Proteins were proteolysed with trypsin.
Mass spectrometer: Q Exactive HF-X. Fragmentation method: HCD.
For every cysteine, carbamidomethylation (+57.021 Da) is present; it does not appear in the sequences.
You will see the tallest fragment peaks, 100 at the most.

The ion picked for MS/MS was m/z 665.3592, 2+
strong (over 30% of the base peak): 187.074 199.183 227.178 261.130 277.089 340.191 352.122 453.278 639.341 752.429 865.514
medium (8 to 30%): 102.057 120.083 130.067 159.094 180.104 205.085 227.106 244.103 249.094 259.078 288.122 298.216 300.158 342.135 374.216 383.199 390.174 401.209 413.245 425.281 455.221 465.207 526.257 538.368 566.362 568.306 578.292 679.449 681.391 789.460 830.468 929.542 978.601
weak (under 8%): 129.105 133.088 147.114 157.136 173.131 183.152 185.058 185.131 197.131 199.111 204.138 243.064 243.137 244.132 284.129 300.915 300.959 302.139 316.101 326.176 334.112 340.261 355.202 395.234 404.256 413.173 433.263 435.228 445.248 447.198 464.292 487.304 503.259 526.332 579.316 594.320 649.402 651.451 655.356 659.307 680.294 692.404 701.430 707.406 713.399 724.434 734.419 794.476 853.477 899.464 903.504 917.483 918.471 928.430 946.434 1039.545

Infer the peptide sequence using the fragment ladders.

Precursor m/z = 665.3592, charge = 2+, neutral mass = 1328.704 Da.

We read the y series from the C-terminus, starting from water plus a proton (19.018):
y(n) 205.085: +186.067 = a gap that could be W, or A + D, or E + G
y(n) 352.122: +147.037 = M(+15.99)
y(n) 465.207: +113.085 = L/I
y(n) 578.292: +113.085 = L/I
y(n) 917.483: +339.191 = a gap that this step does not resolve
From: last y ion; to: whole peptide (MH+); difference: 412.23 = a gap that this step does not resolve

b series, N-terminal residue first, counted from a proton (1.007):
b2 227.178: +226.171 = a gap consistent with L/I + L/I
b3 298.216: +71.038 = A
b4 413.245: +115.029 = D
b6 639.341: +226.096 = a gap that could be E + P
b7 752.429: +113.088 = L/I
b8 865.514: +113.085 = L/I
b9 978.601: +113.087 = L/I
End of the b ladder to MH+ - H2O: 333.10 = a gap that could be M(+15.99) + W

Partial sequence: {226.171}AD{226.096}LLLM[Oxidation]{186.067}. Read L as L or I.

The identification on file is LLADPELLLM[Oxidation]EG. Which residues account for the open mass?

226.171 Da is LL, whose residues add up to 226.168.
226.096 Da is PE, whose residues add up to 226.095.
186.067 Da is EG, whose residues add up to 186.064.
Its calculated mass is 1328.690 Da, and the precursor gives 1328.704.

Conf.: 99%
Peaks accounted for:
205.085	y_2
352.122	y_3
465.207	y_4
578.292	y_5
917.483	y_8
227.178	b_2
298.216	b_3
413.245	b_4
639.341	b_6
752.429	b_7
865.514	b_8
978.601	b_9
187.074	y_2-H2O
288.122	y_3-CH4SO
334.112	y_3-H2O
401.209	y_4-CH4SO
447.198	y_4-H2O
853.477	y_8-CH4SO
899.464	y_8-H2O
1039.545	y_10-CH4SO
395.234	b_4-H2O
734.419	b_7-H2O
199.183	a_2
724.434	a_7
157.136	int(LA-CO)
185.131	int(LA)
199.111	int(PE-CO)
227.106	int(PE)
243.137	int(EL)
249.094	int(M[Oxidation]E-CO)
259.078	int(M[Oxidation]E-H2O)
261.130	int(LM[Oxidation])
277.089	int(M[Oxidation]E)
284.129	int(ADP)
300.158	int(LAD)
340.191	int(PEL)
342.135	int(DPE)
374.216	int(LLM[Oxidation])
390.174	int(LM[Oxidation]E)
413.173	int(ADPE)
453.278	int(PELL)
455.221	int(DPEL)
487.304	int(LLLM[Oxidation])
503.259	int(LLM[Oxidation]E)
566.362	int(PELLL)
713.399	int(PELLLM[Oxidation])
102.057	Imm-E
Looks chimeric with: DKGETGAWTFNPIDFLGK, 3+, precursor 666.01. Ions: y_1 147.114, y_2 204.138, b_2 244.132, y_4 464.292, b_7 659.307, y_6 692.404, y_7 789.460, y_8 903.504, b_9 946.434